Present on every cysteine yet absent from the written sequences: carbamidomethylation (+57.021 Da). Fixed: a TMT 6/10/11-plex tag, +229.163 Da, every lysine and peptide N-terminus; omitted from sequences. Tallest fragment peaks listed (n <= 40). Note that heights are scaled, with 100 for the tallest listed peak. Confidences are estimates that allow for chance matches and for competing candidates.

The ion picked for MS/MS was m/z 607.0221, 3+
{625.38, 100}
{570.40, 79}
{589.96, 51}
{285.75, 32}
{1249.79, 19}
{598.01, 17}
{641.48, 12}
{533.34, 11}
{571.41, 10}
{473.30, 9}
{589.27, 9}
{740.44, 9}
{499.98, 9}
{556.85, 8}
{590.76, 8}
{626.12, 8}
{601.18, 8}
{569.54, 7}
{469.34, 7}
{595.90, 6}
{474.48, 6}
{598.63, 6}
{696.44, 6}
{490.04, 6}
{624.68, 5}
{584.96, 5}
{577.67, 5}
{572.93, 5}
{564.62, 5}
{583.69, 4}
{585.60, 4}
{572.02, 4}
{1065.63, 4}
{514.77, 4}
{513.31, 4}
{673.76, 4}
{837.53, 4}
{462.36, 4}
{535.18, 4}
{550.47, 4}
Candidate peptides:
1) GGFDLAFQLAPPK | fairly high, 90%
Molecular formula: C81[13C]8H137N17[15N]2O21 | Theoretical neutral mass: 1818.0446 Da | Precursor mass error: -0.0 ppm | Explained intensity: 67% | Observed mass: 1818.044 Da | Residues whose order the peaks leave open: G1-F7, P12-K13
Explained peaks: y2 = 473.30 | y3 = 570.40 | y3^2 = 285.75 | y4 = 641.48 | b7^2 = 469.34 | b8 = 1065.63 | b8^2 = 533.34 | b9^2 = 589.96 | b10 = 1249.79 | b10^2 = 625.38 | precursor-18^3 = 601.18 | y3+i = 571.41

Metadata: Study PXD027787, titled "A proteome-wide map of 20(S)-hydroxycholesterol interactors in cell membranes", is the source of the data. Species of origin: Mus musculus. Conditions of this sample: strain: NIH3T3; material: cell lysate; extract: biotinylated 20(S)-hydroxycholesterol probe pulldown; method: TMT10plex labelling, real-time search. The proteins were cleaved with trypsin. Fragmented by CID. Fragment masses are of low resolution, good to about 0.5 m/z.